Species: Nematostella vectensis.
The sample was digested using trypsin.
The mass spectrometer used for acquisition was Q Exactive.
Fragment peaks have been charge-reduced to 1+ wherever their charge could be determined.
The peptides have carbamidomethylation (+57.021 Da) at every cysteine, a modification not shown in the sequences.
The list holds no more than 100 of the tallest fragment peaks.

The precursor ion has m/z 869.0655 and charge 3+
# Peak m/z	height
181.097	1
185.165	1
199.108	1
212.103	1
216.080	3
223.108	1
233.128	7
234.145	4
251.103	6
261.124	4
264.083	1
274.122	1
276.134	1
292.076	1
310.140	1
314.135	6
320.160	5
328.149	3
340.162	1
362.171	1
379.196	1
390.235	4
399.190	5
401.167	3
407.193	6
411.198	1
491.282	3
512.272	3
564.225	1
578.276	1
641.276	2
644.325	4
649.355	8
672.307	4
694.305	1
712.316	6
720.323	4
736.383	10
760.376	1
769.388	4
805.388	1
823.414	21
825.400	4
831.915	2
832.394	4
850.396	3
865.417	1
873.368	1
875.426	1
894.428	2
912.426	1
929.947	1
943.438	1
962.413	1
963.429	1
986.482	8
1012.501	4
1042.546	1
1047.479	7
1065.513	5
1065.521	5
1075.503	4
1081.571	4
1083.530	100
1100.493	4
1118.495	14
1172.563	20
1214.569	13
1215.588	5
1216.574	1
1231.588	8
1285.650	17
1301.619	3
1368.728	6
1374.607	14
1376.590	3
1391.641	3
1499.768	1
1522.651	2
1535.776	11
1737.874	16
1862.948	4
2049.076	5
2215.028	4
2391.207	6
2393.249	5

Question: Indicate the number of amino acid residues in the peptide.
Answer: 25 residues.

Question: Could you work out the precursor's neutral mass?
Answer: The m/z less the proton mass (1.00728), all multiplied by 3, is 2604.175 Da.

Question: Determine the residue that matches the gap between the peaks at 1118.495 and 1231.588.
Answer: The distance between the peaks is 113.093, which fits the residue mass of leucine or isoleucine (L/I), 113.084.

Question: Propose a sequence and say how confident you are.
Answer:
1. GVYSPTDPTEAICMPYSSGTTGVSK (99%)

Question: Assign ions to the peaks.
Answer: [(181.097, "int. PT-H2O"), (199.108, "int. PT"), (223.108, "int. YS-CO"), (233.128, "int. PY-CO"), (234.145, "y2"), (251.103, "int. YS"), (261.124, "int. PY"), (264.083, "int. CM-CO"), (274.122, "int. IC"), (292.076, "int. CM"), (310.140, "int. PTE-H2O"), (314.135, "int. PTD"), (320.160, "b3"), (328.149, "int. PTE"), (379.196, "a4"), (390.235, "y4"), (399.190, "int. PTEA"), (401.167, "int. SPTD"), (407.193, "b4"), (491.282, "y5"), (512.272, "int. PTEAI"), (641.276, "int. PTDPTE"), (649.355, "y7"), (672.307, "int. PTEAIC"), (720.323, "b7"), (736.383, "y8"), (823.414, "y9"), (943.438, "y18(2+)"), (986.482, "y10"), (1047.479, "b10"), (1065.521, "y11-H2O"), (1083.530, "y11"), (1100.493, "b11-H2O"), (1118.495, "b11"), (1214.569, "y12"), (1231.588, "b12"), (1374.607, "y13"), (1522.651, "b14")]

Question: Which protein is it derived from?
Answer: Luciferin 4-monooxygenase (NEMVEDRAFT_v1g114506, A7SDT0), residues 163 to 187 (other genes whose proteins hold it: 1).